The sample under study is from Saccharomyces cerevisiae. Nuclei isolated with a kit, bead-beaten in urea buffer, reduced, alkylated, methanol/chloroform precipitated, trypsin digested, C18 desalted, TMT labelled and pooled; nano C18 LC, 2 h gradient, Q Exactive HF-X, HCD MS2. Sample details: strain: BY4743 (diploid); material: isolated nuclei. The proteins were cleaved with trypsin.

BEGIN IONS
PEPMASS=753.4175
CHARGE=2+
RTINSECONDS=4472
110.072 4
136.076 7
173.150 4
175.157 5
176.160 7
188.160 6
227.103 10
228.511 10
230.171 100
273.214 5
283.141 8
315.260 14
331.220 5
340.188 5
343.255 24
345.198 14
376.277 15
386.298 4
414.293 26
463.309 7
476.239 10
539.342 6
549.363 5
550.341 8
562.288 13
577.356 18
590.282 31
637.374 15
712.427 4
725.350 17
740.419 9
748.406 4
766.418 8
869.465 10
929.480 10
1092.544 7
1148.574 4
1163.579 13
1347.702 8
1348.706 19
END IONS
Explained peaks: 376.28: y1, 463.31: y2, 550.34: y3, 637.37: y4, 766.42: y5, 929.48: y6, 1092.54: y7, 1163.58: y8, 343.26: b1, 414.29: b2, 577.36: b3, 740.42: b4, 869.47: b5, 748.41: y5-H2O, 315.26: a1, 386.30: a2, 549.36: a3, 712.43: a4, 136.08: imm. Y, 230.17: intact tag
Peptide: (+229.16)-LAYYESSSK(+229.16)
Assignment confidence: 99%
PTMs: a TMT 6/10/11-plex tag on the N-terminus and a TMT 6/10/11-plex tag on K9 | Molecular formula: C63[13C]8H110N12[15N]2O21 | Calculated monoisotopic mass: 1504.8179 Da | Error: +1.7 ppm | Intensity explained: 62% | Bond coverage: 8 of 8 | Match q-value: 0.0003 | Residues whose order the peaks leave open: none